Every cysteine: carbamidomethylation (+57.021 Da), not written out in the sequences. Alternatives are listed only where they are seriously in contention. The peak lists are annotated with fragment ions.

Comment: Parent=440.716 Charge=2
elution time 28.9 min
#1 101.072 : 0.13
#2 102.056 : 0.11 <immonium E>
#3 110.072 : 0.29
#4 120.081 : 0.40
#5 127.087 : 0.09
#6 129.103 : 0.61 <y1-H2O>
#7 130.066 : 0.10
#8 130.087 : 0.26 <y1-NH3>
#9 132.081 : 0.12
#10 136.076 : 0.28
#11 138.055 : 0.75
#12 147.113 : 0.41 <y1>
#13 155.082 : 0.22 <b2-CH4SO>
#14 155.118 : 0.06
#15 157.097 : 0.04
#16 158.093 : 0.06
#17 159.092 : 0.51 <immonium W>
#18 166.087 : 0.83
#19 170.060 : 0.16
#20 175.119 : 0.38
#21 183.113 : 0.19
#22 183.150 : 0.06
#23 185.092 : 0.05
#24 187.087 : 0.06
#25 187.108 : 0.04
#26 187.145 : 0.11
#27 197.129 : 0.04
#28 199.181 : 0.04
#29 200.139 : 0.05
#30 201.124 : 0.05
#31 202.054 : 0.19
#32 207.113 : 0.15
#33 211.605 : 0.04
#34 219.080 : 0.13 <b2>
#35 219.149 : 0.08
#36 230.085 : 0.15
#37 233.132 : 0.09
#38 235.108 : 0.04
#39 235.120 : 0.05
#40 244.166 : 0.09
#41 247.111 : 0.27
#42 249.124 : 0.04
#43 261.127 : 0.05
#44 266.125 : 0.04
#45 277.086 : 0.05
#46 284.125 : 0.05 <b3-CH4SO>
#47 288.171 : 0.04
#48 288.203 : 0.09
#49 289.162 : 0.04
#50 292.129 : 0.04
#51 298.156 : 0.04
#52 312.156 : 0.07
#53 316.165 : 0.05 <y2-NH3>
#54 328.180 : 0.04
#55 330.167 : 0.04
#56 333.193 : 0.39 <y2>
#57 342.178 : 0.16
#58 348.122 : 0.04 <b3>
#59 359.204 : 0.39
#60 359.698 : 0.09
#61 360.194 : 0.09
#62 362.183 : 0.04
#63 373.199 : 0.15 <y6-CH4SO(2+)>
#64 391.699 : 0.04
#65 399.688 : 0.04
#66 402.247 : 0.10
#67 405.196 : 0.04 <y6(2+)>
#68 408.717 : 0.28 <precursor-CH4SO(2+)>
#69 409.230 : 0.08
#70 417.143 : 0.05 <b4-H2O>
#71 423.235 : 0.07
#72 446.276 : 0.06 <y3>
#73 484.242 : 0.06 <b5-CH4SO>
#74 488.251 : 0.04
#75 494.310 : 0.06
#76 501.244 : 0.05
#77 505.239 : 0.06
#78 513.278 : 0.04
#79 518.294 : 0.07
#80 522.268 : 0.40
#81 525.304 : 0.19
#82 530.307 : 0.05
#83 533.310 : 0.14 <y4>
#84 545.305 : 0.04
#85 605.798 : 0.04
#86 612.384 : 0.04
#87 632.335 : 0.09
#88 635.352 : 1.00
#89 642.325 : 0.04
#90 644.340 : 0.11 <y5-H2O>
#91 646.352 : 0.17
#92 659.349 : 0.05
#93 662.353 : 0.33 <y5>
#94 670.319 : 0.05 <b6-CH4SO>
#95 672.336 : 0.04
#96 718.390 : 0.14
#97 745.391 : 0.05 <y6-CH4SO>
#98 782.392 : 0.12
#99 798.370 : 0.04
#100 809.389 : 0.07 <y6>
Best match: AM[+15.9949]ESIWK
Posterior probability: 99%
Competing matches: none
Modifications: oxidation on M2; Formula: C39H61N9O12S; Matched intensity: 29%; Cleavages seen: 6 of 6; Measured neutral mass: 879.417 Da; Residues the ladder does not order: none

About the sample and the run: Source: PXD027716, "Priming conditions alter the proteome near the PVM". Sample: Mus musculus. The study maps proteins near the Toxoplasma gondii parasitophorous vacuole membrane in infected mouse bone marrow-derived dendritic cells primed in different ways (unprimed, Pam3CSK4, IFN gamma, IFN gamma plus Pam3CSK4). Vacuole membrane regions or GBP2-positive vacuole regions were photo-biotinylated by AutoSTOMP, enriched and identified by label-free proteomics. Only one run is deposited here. Conditions of this sample: strain: T. gondii ME49 expressing GFP and luciferase; material: bone marrow-derived dendritic cells; treatment: Toxoplasma gondii infection; time: 2 h post-infection. Cleavage enzyme: trypsin. Acquired on Q Exactive HF with HCD.